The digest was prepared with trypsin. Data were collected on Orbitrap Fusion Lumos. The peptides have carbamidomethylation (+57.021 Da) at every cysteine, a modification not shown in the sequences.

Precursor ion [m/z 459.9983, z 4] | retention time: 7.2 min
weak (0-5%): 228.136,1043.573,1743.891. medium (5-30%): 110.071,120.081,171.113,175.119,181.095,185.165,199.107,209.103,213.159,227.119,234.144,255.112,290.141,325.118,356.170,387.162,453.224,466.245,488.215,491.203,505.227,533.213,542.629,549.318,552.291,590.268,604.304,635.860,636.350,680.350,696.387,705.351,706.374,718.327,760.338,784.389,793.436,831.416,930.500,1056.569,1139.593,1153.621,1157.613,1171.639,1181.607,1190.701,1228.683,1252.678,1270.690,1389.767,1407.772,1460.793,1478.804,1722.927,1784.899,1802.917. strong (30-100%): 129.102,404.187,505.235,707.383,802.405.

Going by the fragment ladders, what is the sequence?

Precursor: m/z 459.9983; charge: 4+; neutral mass: 1835.964 Da.

y series | from C-terminus | start H2O + H+ (19.018):
y1 175.119: +156.101 = R
y3 404.187: +229.068 = perhaps D + N (order unknown)
y4 505.235: +101.048 = T
y5 604.304: +99.069 = V
y6 705.351: +101.047 = T
y7 802.405: +97.054 = P
y8 930.500: +128.095 = K
y9 1043.573: +113.073 = L/I
y10 1171.639: +128.066 = Q
y12 1407.772: +236.133 = perhaps H + V (order unknown)
y13 1478.804: +71.032 = A
y15 1722.927: +244.123 = perhaps F + P, or L/I + M (order unknown)
MH+ - last y ion: 114.04 = N

Combined: N[gap 244.123]A[gap 236.133]QLKPTVT[gap 229.068]R. These steps give only the mass of each gap. Leu and Ile weigh the same, so both are written L.

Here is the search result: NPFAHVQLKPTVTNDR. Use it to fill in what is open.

- PF: calculated 244.121, observed 244.123
- HV: calculated 236.127, observed 236.133
- ND: calculated 229.070, observed 229.068
Its calculated mass is 1835.964 Da, and the precursor gives 1835.964.

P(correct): 99%
Annotated peaks:
110.071  immonium H
120.081  immonium F
171.113  PT-CO internal
175.119  y1+
199.107  PT internal
209.103  AH internal
228.136  VQ internal
356.170  FAH internal
387.162  y3-NH3+
404.187  y3+
453.224  PFAH internal
505.235  y4+
542.629  y14+++
552.291  PFAHV internal
604.304  y5+
635.860  y11++
680.350  PFAHVQ internal
705.351  y6+
784.389  y7-H2O+
802.405  y7+
930.500  y8+
1043.573  y9+
1153.621  y10-H2O+
1171.639  y10+
1389.767  y12-H2O+
1407.772  y12+
1460.793  y13-H2O+
1478.804  y13+
1722.927  y15+